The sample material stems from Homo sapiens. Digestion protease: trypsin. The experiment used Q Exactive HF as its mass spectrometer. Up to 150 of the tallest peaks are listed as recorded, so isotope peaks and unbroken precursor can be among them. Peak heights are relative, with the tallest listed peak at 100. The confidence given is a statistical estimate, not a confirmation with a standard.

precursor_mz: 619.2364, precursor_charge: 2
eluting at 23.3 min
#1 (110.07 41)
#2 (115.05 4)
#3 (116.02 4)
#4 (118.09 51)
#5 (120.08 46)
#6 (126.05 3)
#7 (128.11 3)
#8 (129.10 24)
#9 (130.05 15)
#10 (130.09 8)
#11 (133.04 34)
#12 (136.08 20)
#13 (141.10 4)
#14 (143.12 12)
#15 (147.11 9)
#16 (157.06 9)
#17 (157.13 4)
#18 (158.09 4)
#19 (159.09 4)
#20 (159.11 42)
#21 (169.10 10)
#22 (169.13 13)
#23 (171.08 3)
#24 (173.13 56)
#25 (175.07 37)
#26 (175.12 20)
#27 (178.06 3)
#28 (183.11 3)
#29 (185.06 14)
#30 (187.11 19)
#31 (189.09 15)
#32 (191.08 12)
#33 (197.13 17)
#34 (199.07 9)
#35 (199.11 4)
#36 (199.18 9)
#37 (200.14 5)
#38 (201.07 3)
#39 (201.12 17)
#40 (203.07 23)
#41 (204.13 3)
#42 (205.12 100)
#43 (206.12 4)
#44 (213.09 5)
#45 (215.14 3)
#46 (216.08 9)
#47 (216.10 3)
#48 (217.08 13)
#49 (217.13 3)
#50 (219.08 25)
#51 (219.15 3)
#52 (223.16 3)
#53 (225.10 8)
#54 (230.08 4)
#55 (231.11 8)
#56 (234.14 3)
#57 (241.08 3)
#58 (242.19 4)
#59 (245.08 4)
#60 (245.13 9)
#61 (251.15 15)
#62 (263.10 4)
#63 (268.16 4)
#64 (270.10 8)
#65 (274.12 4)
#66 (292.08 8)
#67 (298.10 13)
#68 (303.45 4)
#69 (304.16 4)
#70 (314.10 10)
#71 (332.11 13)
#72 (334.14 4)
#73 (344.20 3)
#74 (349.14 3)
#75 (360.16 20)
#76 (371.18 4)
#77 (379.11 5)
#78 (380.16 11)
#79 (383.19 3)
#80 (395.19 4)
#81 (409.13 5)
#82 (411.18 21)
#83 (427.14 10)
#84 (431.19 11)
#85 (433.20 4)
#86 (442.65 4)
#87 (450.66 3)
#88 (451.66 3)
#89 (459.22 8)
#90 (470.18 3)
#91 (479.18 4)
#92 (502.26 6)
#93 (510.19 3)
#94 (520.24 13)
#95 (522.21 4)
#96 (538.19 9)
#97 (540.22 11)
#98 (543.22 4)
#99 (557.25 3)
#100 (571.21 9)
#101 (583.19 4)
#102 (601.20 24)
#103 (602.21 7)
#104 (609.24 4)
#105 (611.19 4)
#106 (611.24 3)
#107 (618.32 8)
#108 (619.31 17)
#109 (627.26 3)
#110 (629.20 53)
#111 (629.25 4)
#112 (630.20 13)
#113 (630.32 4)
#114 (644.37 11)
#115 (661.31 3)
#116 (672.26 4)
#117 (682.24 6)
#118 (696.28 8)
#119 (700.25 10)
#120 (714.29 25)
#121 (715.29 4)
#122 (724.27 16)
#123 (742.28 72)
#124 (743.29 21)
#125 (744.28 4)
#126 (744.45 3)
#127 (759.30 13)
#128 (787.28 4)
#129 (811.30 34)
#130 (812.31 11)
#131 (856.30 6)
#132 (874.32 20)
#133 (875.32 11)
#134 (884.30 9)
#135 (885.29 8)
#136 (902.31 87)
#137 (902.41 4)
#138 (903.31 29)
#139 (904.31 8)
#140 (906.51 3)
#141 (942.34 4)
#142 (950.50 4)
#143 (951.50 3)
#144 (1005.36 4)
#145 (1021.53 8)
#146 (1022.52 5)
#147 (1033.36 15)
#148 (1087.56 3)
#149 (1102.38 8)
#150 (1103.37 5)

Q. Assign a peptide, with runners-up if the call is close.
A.
* DSEC[Carbamidomethyl]HLC[Carbamidomethyl]MSV: 99%

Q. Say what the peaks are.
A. 118.09 y1, 205.12 y2, 203.07 b2, 332.11 b3, 629.20 b5, 742.28 b6, 902.31 b7, 451.66 b7(2+), 1033.36 b8, 187.11 y2-18, 185.06 b2-18, 314.10 b3-18, 611.19 b5-18, 724.27 b6-18, 884.30 b7-18, 442.65 b7-18(2+), 1102.38 b9-18, 175.07 a2, 601.20 a5, 714.29 a6, 874.32 a7, 1005.36 a8, 379.11 C[Carbamidomethyl]MS internal, 409.13 EC[Carbamidomethyl]H-18 internal, 411.18 C[Carbamidomethyl]HL internal, 427.14 EC[Carbamidomethyl]H internal, 540.22 EC[Carbamidomethyl]HL internal, 571.21 C[Carbamidomethyl]HLC[Carbamidomethyl] internal, 110.07 imm H, 133.04 imm C(cam), 206.12 y2+i, 602.21 a5+i, 630.20 b5+i, 715.29 a6+i, 743.29 b6+i, 875.32 a7+i, 903.31 b7+i, 1103.37 b9-18+i

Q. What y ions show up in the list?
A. y1 and y2.

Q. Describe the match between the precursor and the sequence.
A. Referenced to the computed m/z of 619.2359, the error is +0.7 ppm.

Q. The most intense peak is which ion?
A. m/z 205.12 is assigned as y2, that is, the last 2 residues (SV), charge 1+.

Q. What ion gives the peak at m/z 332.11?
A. m/z 332.11 corresponds to b3, i.e. the first 3 residues (DSE), charge 1+.